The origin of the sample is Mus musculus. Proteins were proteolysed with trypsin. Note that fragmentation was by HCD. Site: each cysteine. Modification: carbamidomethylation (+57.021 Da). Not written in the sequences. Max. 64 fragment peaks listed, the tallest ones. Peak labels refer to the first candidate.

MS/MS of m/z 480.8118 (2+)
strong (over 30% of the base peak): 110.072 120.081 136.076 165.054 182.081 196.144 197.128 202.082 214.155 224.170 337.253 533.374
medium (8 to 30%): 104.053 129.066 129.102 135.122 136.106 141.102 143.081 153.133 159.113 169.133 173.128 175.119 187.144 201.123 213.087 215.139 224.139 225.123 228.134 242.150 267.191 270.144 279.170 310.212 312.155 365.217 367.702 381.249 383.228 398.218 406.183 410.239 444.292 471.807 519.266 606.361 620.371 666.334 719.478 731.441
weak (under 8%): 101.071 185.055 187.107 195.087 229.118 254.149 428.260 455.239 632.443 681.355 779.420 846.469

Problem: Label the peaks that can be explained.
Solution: 153.133 -> y1+ +K[Label:13C(6)], 224.170 -> y2+ +A, 337.253 -> y3+ +I, 533.374 -> y5+ +PV, 267.191 -> y5++, 632.443 -> y6+ +V, 719.478 -> y7+ +S, 242.150 -> b2+ +QL, 135.122 -> y1-H2O+, 136.106 -> y1-NH3+, 224.139 -> b2-H2O+, 225.123 -> b2-NH3+, 312.155 -> b3-NH3+, 410.239 -> b4-H2O+, 606.361 -> b6-H2O+, 101.071 -> a1+, 214.155 -> a2+, 471.807 -> parent-H2O++, 310.212 -> int(PVI), 381.249 -> int(PVIA), 383.228 -> int(SVPV)

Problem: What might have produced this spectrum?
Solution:
#1 QLSVPVIAK[Label:13C(6)], almost certain, 99%